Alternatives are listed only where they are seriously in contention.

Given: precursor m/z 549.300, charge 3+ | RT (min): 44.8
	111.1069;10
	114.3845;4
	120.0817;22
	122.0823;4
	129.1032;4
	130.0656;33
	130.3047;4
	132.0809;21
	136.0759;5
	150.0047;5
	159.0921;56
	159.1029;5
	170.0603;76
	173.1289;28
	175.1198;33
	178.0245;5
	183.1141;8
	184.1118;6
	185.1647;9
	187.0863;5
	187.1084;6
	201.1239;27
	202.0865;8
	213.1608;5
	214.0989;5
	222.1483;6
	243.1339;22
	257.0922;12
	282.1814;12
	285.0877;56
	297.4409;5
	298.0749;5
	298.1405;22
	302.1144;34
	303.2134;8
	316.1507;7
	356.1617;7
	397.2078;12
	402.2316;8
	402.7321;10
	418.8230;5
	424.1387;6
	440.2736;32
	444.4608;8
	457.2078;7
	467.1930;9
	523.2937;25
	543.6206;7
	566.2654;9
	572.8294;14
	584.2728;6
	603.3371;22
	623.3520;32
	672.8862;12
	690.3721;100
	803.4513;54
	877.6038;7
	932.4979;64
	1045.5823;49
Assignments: 175.1198 (y1); 303.2134 (y2); 440.2736 (y3); 603.3371 (y4); 690.3721 (y5); 803.4513 (y6); 402.2316 (y6^2+); 932.4979 (y7); 1045.5823 (y8); 523.2937 (y8^2+); 572.8294 (y9^2+); 623.3520 (y10^2+); 672.8862 (y11^2+); 302.1144 (b2); 543.6206 (parent-NH3^3+); 173.1289 (internal-VT-CO); 183.1141 (internal-VT-H2O); 185.1647 (internal-VL-CO); 201.1239 (internal-VT); 213.1608 (internal-VL); 243.1339 (internal-LE); 298.1405 (internal-DVT-H2O); 316.1507 (internal-DVT); 136.0759 (Y immonium); 159.0921 (W immonium)
First choice: WDVTVLELSYHKR [0.90]
Mods: none
Elemental formula: C76H116N20O21
Source protein: Parafibromin (CDC73, Q6P1J9)
Residues the ladder does not order: W1-D2

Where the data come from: The biological source of the sample is Homo sapiens. Digestion enzyme: trypsin. Precursors were fragmented using HCD.